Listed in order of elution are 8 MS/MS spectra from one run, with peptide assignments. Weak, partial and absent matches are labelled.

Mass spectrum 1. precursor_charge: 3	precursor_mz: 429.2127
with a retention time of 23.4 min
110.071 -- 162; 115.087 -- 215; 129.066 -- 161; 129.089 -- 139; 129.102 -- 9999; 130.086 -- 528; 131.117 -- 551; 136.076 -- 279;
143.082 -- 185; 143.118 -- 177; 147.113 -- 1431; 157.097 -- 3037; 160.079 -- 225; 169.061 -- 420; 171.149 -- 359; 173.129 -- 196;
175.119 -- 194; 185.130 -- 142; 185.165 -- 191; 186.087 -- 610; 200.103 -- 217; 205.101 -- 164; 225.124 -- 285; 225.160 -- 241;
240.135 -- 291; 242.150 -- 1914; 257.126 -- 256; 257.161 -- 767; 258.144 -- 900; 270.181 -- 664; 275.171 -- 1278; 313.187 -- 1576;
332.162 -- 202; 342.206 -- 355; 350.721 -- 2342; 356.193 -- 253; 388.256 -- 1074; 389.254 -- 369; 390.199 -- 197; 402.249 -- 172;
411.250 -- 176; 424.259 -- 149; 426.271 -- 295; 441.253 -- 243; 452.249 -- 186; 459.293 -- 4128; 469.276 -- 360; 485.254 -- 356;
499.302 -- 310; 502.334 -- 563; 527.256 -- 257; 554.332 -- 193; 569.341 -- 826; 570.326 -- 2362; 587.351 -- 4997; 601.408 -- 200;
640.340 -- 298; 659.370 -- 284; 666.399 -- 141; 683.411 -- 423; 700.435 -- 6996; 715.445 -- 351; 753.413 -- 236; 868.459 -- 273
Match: GQMTDLIHNEK
Confidence in the match: 0.90
Competing matches: nothing close
Formula: C53H88N16O19S
Share of listed intensity explained: 27%
Organism: Mus musculus
Measured neutral mass: 1284.616 Da
Ion assignments: 110.071 (Imm-H), 129.102 (y1-18), 130.086 (y1-17), 147.113 (y1), 169.061 (b2-17), 186.087 (b2), 258.144 (y2-18), 390.199 (y3), 485.254 (y8^2), 527.256 (y4), 640.340 (y5), 868.459 (y7)

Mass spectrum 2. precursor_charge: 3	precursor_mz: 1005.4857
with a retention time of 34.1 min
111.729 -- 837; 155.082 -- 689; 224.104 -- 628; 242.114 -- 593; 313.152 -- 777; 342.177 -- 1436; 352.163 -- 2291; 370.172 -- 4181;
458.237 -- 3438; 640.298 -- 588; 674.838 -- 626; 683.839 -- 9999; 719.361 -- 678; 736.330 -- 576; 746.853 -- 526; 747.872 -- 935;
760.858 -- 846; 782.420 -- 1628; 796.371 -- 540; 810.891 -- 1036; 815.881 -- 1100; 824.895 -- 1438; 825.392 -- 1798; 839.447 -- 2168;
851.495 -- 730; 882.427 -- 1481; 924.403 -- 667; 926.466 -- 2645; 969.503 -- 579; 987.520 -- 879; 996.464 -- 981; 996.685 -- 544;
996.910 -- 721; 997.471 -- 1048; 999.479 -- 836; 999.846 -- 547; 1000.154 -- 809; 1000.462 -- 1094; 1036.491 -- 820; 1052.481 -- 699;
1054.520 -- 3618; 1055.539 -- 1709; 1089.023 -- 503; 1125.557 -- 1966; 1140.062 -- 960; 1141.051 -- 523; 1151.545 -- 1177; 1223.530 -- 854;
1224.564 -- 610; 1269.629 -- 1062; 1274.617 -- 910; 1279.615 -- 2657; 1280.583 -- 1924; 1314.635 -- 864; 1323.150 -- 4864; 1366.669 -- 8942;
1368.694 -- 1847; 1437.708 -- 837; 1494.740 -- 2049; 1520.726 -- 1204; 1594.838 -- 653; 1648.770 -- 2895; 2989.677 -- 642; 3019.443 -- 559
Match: GPSGAPGPDGN[Deamidated]KGEAGAVGAPGSAGASGPGGLPGER
Confidence in the match: 0.85
Competing matches: nothing close
Formula: C124H196N40O48
Share of listed intensity explained: 73%
Organism: Mus musculus
Measured neutral mass: 3013.435 Da
Ion assignments: 155.082 (b2), 224.104 (b3-18), 242.114 (b3), 313.152 (PSGA internal), 342.177 (a5), 352.163 (b5-18), 370.172 (b5), 458.237 (y4), 674.838 (y16-18^2), 683.839 (y16^2), 719.361 (y17^2), 736.330 (b9), 747.872 (y18^2), 760.858 (b18^2), 782.420 (y8), 815.881 (b20-18^2), 824.895 (b20^2), 825.392 (b20^2 iso1), 839.447 (y9), 926.466 (y10), 999.479 (prec-18^3), 1000.462 (b25-18^2), 1036.491 (b12), 1054.520 (y12), 1125.557 (y13), 1140.062 (y27^2), 1269.629 (y15), 1274.617 (y30^2), 1314.635 (y31-17^2), 1323.150 (y31^2), 1366.669 (y16), 1437.708 (y17), 1494.740 (y18), 1520.726 (b18), 1648.770 (b20)

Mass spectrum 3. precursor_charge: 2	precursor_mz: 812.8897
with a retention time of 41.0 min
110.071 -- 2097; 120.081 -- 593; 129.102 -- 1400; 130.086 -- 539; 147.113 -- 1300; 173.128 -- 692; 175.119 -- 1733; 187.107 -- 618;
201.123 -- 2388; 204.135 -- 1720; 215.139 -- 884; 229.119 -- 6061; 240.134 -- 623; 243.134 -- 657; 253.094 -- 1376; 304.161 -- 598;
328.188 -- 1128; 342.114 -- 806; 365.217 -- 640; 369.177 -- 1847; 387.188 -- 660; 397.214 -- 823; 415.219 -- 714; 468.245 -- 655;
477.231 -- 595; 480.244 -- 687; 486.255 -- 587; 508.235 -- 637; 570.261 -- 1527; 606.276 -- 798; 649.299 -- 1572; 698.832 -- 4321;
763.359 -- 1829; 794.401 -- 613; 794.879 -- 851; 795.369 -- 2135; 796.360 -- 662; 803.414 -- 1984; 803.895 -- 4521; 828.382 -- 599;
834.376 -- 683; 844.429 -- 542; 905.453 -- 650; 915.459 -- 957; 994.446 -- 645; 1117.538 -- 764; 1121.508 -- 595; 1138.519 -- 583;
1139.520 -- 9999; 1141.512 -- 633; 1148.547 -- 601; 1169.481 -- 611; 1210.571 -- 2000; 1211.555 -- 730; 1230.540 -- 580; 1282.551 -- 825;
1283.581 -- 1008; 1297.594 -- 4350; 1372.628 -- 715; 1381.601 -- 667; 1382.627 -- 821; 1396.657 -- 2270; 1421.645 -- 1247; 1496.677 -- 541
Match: VEVSAPDVSIEGSEGK plus a sodium ion in place of a proton (+21.982 Da), site not determined
Confidence in the match: 0.90
Competing matches: nothing close
Organism: Mus musculus
Measured neutral mass: 1623.765 Da
Ion assignments: 129.102 (y1-18), 130.086 (y1-17), 147.113 (y1), 187.107 (y2-17), 201.123 (a2), 204.135 (y2), 215.139 (IE-28 internal), 229.119 (b2), 243.134 (IE internal), 328.188 (b3), 387.188 (EVSA internal), 415.219 (b4), 468.245 (b5-18), 477.231 (y5), 486.255 (b5), 570.261 (y11^2), 606.276 (y6), 649.299 (y13^2), 698.832 (y14^2), 763.359 (y15^2), 905.453 (y9), 1121.508 (y11-18), 1139.520 (y11), 1148.547 (b11), 1297.594 (y13), 1396.657 (y14), 1421.645 (b14)

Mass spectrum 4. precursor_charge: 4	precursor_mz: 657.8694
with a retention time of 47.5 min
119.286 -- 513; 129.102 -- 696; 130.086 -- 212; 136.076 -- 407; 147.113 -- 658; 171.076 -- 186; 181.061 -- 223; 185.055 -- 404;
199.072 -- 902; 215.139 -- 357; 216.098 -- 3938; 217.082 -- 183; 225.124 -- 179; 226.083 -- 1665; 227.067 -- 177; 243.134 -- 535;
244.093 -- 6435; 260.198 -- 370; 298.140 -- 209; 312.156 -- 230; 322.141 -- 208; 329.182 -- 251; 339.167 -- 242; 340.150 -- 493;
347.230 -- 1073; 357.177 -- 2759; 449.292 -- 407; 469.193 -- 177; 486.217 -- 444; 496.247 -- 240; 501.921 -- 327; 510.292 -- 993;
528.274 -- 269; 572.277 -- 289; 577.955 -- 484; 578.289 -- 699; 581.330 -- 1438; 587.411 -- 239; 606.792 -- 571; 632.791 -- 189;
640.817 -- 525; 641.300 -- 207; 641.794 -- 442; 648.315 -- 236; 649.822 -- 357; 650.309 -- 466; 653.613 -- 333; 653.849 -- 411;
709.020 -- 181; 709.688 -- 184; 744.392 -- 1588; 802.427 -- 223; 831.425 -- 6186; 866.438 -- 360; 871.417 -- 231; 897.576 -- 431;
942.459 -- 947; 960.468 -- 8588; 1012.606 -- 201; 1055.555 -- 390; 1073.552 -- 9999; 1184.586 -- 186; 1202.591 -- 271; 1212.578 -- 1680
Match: KEEKPNGKIPEHDLDPNVTIILK with an M+1 precursor
Confidence in the match: 0.70
Competing matches: KEEKPN[Deamidated]GKIPEHDLDPNVTIILK (confidence 0.10)
Measured neutral mass: 2627.448 Da (M+1 peak)
Ion assignments (best match): 129.102 (y1-18), 130.086 (y1-17), 147.113 (y1), 260.198 (y2), 449.292 (y8^2), 587.411 (y5), 802.427 (y14^2), 897.576 (y8), 1012.606 (y9)

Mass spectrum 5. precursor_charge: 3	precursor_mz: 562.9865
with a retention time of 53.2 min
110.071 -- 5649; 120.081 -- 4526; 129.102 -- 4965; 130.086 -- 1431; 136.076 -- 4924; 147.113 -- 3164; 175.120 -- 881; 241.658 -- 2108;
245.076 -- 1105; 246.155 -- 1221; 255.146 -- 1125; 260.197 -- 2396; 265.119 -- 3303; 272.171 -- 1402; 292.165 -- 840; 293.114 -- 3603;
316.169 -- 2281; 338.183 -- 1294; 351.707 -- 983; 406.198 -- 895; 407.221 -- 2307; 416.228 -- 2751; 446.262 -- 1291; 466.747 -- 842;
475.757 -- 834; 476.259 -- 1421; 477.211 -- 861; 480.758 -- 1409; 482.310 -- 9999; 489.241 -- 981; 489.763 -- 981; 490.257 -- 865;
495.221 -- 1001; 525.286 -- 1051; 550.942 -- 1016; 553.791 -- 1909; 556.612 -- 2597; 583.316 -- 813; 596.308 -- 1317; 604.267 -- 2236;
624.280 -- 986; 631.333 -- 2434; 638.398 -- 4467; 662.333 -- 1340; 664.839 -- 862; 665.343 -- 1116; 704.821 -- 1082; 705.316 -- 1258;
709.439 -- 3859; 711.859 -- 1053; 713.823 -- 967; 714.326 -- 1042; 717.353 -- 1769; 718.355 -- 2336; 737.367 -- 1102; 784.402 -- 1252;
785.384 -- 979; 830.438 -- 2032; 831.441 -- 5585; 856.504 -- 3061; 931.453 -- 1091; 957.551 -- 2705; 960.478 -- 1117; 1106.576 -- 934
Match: GVHTVHVTFAGVPIPR
Confidence in the match: 0.99
Competing matches: nothing close
Formula: C78H123N23O19
Share of listed intensity explained: 54%
Organism: Mus musculus
Measured neutral mass: 1685.938 Da
Ion assignments: 110.071 (Imm-H), 120.081 (Imm-F), 129.102 (a2), 175.120 (y1), 241.658 (y4^2), 255.146 (y2-17), 272.171 (y2), 316.169 (b6^2), 338.183 (VHT internal), 407.221 (b8-18^2), 416.228 (b8^2), 476.259 (b5-18), 480.758 (b9-18^2), 482.310 (y4), 489.763 (b9^2), 525.286 (b10^2), 553.791 (b11^2), 631.333 (b6), 638.398 (y6), 709.439 (y7), 831.441 (b8), 856.504 (y8), 957.551 (y9), 1106.576 (b11)

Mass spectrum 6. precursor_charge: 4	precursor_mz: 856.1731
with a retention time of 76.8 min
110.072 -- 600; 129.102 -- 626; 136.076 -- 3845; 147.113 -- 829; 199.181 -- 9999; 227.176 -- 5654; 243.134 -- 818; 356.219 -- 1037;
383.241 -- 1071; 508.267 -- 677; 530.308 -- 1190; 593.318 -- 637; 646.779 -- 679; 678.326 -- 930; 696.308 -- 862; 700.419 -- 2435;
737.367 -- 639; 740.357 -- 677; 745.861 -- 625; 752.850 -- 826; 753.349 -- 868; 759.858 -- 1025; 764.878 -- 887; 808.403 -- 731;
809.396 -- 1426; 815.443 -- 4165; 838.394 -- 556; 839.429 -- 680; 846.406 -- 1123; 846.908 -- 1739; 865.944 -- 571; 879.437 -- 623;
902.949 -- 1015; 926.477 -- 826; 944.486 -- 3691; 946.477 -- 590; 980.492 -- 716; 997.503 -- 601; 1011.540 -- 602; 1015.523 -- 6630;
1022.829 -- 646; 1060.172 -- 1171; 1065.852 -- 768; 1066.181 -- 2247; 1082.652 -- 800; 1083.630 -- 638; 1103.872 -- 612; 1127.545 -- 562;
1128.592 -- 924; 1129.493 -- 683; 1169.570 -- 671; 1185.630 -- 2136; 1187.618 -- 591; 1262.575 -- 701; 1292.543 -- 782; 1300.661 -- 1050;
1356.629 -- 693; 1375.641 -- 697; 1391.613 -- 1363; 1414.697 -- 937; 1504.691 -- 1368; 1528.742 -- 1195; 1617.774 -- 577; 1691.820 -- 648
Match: ILESQSSSSHLADYVLYNNDGLAEN[Deamidated]GIFHVK
Confidence in the match: 0.99
Competing matches: nothing close
Formula: C151H229N39O52
Share of listed intensity explained: 76%
Organism: Mus musculus
Measured neutral mass: 3420.663 Da
Ion assignments: 110.072 (Imm-H), 129.102 (y1-18), 136.076 (Imm-Y), 147.113 (y1), 199.181 (a2), 227.176 (b2), 243.134 (LE internal), 356.219 (b3), 383.241 (y3), 508.267 (y9^2), 530.308 (y4), 593.318 (y11^2), 678.326 (b13^2), 700.419 (y6), 759.858 (b14^2), 764.878 (y14^2), 809.396 (b15^2), 815.443 (y7), 846.406 (y15^2), 846.908 (y15^2 iso1), 865.944 (b16^2), 902.949 (y16^2), 926.477 (y8-18), 944.486 (y8), 997.503 (y9-18), 1015.523 (y9), 1022.829 (y28^3), 1065.852 (y29^3), 1066.181 (y29^3 iso1), 1128.592 (y10), 1169.570 (b11), 1185.630 (y11), 1300.661 (y12), 1414.697 (y13), 1528.742 (y14), 1617.774 (b15), 1691.820 (y15)

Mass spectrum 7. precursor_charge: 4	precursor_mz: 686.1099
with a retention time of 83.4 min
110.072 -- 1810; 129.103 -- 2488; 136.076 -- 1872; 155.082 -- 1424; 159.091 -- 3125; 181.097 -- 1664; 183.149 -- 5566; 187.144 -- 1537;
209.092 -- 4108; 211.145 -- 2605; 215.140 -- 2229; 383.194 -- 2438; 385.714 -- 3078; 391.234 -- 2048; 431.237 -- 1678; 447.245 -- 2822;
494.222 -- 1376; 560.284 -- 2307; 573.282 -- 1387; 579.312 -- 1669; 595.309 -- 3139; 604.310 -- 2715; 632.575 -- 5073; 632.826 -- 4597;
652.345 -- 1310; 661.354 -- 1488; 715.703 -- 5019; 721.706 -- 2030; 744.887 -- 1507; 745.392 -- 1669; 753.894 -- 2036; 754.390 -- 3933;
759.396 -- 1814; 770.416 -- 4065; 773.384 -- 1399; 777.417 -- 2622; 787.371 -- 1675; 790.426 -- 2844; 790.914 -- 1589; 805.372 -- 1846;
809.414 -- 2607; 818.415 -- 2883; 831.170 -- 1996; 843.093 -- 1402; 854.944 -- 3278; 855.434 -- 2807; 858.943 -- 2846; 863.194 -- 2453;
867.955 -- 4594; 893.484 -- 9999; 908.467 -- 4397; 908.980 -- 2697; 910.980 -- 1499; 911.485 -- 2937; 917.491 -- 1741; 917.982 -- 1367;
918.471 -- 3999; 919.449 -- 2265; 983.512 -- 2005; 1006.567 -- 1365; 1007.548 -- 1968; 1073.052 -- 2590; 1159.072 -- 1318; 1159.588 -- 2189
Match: LTPIGDPT[Dehydrated]MVVEWLHDGKPLEAANR
Confidence in the match: 0.50
Competing matches: LTPIGDPTMVVEWLHD[Dehydrated]GKPLEAANR (confidence 0.15); LTPIGD[Dehydrated]PTMVVEWLHDGKPLEAANR (confidence 0.10); LTPIGDPTMVVE[Dehydrated]WLHDGKPLEAANR (confidence 0.05)
Organism: Mus musculus
Measured neutral mass: 2740.410 Da
Ion assignments (best match): 110.072 (Imm-H), 159.091 (Imm-W), 181.097 (PT[Dehydrated] internal), 183.149 (PI-28 internal), 187.144 (a2), 211.145 (PI internal), 215.140 (b2), 383.194 (PIGD internal), 385.714 (y7^2), 431.237 (y4), 560.284 (y5), 579.312 (b6-18), 595.309 (y11-18^2), 604.310 (y11^2), 632.575 (y23^4), 632.826 (y23^4 iso1), 652.345 (y12-17^2), 715.703 (y19^3), 744.887 (y13-18^2), 745.392 (y13-17^2), 753.894 (y13^2), 759.396 (b8-18), 770.416 (y7), 777.417 (b8), 809.414 (y14-18^2), 818.415 (y14^2), 843.093 (y23^3), 858.943 (y15-18^2), 867.955 (y15^2), 908.467 (b9), 908.980 (y16-17^2), 917.491 (y16^2), 1073.052 (y19^2), 1159.072 (y21^2)

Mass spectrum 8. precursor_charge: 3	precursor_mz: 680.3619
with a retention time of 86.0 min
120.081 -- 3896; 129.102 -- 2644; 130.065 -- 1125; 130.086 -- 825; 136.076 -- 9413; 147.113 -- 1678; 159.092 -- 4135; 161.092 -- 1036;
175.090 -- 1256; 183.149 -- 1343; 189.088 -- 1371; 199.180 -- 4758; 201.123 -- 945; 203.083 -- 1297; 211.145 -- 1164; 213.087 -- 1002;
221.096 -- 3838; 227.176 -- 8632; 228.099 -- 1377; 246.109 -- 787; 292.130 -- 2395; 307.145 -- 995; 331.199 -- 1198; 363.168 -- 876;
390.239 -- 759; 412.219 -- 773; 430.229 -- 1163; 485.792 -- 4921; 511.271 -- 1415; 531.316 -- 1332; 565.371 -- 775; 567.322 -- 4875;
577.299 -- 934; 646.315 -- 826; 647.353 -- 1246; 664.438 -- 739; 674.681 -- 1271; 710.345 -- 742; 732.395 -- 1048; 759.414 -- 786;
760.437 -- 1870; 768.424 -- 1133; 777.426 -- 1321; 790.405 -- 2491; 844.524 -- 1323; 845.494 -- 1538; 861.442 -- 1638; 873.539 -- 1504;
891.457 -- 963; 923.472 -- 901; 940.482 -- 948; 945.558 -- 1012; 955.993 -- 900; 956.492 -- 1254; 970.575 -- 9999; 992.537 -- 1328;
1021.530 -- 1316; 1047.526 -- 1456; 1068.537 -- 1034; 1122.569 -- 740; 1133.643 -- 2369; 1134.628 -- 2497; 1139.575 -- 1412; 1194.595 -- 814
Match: KEDLVFIFWAPENAPLK with a sodium ion in place of a proton (+21.982 Da) (unlocalised)
Confidence in the match: 0.90
Competing matches: nothing close
Organism: Mus musculus
Measured neutral mass: 2038.064 Da
Ion assignments: 120.081 (Imm-F), 129.102 (y1-18), 130.086 (y1-17), 147.113 (y1), 159.092 (Imm-W), 567.322 (b5-18), 674.681 (prec-17^3), 732.395 (b6), 790.405 (y7), 861.442 (y8), 891.457 (y15^2), 955.993 (y16^2), 956.492 (y16^2 iso1), 992.537 (b8), 1047.526 (y9), 1194.595 (y10)

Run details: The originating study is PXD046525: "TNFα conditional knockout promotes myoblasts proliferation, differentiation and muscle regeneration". Species: Mus musculus. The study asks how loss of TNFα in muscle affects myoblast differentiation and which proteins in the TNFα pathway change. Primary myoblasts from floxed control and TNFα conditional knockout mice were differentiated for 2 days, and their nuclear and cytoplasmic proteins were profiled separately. The sample: material: primary myoblasts; genotype: floxed control (Tnf flox); time: 2 days differentiation; extract: nuclear protein fraction. The enzyme used for digestion was trypsin. Which instrument and fragmentation? Orbitrap Exploris 480 and HCD.